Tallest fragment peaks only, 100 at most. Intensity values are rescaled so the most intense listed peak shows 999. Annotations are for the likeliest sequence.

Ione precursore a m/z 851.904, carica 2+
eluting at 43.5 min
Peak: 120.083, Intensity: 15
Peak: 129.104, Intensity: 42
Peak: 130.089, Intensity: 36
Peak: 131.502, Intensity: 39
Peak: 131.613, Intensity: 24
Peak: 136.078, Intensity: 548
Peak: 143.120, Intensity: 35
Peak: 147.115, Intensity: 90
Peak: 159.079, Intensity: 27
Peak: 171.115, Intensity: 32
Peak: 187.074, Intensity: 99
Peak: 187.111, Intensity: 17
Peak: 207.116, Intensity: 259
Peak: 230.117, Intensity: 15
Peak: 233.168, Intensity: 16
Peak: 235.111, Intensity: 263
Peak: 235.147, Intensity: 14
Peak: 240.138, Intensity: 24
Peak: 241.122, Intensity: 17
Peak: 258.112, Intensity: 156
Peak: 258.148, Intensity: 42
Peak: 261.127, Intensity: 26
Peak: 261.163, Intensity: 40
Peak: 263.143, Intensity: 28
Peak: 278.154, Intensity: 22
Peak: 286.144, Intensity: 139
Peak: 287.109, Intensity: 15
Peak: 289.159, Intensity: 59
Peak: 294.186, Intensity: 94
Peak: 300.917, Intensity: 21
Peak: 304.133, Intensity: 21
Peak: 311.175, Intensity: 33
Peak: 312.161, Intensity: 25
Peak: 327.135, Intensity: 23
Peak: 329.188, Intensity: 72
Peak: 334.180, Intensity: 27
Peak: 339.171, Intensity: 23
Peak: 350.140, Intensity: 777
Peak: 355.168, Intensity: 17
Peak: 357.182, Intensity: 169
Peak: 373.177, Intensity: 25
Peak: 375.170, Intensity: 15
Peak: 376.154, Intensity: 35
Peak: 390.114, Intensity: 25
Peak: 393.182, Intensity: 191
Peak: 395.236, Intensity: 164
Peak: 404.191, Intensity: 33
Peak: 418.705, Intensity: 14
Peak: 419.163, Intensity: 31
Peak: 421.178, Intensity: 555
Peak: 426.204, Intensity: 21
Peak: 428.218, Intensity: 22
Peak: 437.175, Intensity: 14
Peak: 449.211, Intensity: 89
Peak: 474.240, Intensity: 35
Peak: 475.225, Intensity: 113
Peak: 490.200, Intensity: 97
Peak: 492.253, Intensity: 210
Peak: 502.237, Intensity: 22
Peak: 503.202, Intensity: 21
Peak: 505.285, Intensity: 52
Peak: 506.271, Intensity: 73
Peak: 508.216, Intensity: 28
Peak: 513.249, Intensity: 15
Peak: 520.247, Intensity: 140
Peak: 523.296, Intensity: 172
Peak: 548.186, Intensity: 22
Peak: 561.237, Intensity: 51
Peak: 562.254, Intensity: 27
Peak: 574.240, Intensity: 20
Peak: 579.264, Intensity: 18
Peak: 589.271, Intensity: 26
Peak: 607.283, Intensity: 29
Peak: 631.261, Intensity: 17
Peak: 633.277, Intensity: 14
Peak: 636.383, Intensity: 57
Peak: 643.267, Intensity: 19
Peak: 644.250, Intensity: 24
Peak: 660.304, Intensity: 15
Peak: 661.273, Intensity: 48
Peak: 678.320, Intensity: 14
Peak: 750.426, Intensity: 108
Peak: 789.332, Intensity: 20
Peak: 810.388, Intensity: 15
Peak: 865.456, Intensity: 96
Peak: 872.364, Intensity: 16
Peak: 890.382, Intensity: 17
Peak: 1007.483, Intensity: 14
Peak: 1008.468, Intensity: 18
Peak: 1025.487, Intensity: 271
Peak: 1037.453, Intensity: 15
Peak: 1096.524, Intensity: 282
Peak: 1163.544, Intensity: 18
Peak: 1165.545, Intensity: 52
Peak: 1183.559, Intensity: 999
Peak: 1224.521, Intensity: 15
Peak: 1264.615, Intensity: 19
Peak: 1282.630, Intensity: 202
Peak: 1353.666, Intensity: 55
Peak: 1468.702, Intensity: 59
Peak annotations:
m/z 120.083: immonium F
m/z 129.104: y(1)-H2O
m/z 130.089: y(1)-NH3
m/z 136.078: immonium Y
m/z 143.120: int. AV-CO
m/z 147.115: y(1)
m/z 159.079: int. SA
m/z 171.115: int. AV
m/z 187.074: int. AD
m/z 187.111: int. VS
m/z 207.116: a(2)
m/z 230.117: int. QT
m/z 235.111: b(2)
m/z 240.138: int. AVS-H2O
m/z 258.112: int. ADA
m/z 258.148: int. AVS
m/z 286.144: int. DAV
m/z 294.186: y(2)
m/z 329.188: int. AVSA
m/z 350.140: b(3)
m/z 357.182: int. ADAV
m/z 373.177: int. DAVS
m/z 390.114: int. C[+57.0215]DN
m/z 393.182: a(4)
m/z 395.236: y(3)
m/z 421.178: b(4)
m/z 492.253: a(5)
m/z 502.237: b(5)-H2O
m/z 503.202: int. C[+57.0215]DNI
m/z 505.285: y(4)-H2O
m/z 506.271: y(4)-NH3
m/z 513.249: y(8)^2
m/z 520.247: b(5)
m/z 523.296: y(4)
m/z 589.271: b(6)-H2O
m/z 607.283: b(6)
m/z 636.383: y(5)
m/z 660.304: b(7)-H2O
m/z 678.320: b(7)
m/z 750.426: y(6)
m/z 865.456: y(7)
m/z 1007.483: y(8)-H2O
m/z 1008.468: y(8)-NH3
m/z 1025.487: y(8)
m/z 1096.524: y(9)
m/z 1165.545: y(10)-H2O
m/z 1183.559: y(10)
m/z 1264.615: y(11)-H2O
m/z 1282.630: y(11)
m/z 1353.666: y(12)
m/z 1468.702: y(13)
Candidate peptides:
- YADAVSAC[+57.0215]DNIQTFK 99%
PTMs: carbamidomethylation on C8
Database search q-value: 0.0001
Protein: Glutamine synthetase (glnA, A0A1D2LWE1)
Residues: 200-214
Residues whose order the peaks leave open: Y1-A2

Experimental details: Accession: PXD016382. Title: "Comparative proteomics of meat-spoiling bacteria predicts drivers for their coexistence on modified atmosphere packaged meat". The peptides come from proteins digested with trypsin. Instrument: Q Exactive HF-X; fragmentation: HCD.